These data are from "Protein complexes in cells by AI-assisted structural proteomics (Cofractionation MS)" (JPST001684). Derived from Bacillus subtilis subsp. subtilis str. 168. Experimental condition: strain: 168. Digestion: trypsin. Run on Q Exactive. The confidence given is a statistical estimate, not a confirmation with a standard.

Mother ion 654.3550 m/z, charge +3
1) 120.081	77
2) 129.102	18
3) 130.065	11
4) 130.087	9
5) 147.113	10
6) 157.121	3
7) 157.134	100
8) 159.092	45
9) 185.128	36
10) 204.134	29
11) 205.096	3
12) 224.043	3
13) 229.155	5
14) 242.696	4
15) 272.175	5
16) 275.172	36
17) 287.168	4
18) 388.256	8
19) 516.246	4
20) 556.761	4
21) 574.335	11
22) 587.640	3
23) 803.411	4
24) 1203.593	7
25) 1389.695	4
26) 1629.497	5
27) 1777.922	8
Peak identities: 147.11 (y1) | 204.13 (y2) | 275.17 (y3) | 388.26 (y4) | 574.34 (y5) | 185.13 (b2) | 129.10 (y1-H2O) | 130.09 (y1-NH3) | 157.13 (a2) | 205.10 (int FG) | 120.08 (imm. F) | 159.09 (imm. W)
Interpretation: ALFGVDRLDTGEIWIAGK, good
Modified residues: none
Mass error: +0.7 ppm
Matched intensity: 84%
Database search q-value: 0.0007
Observed mass: 1960.043 Da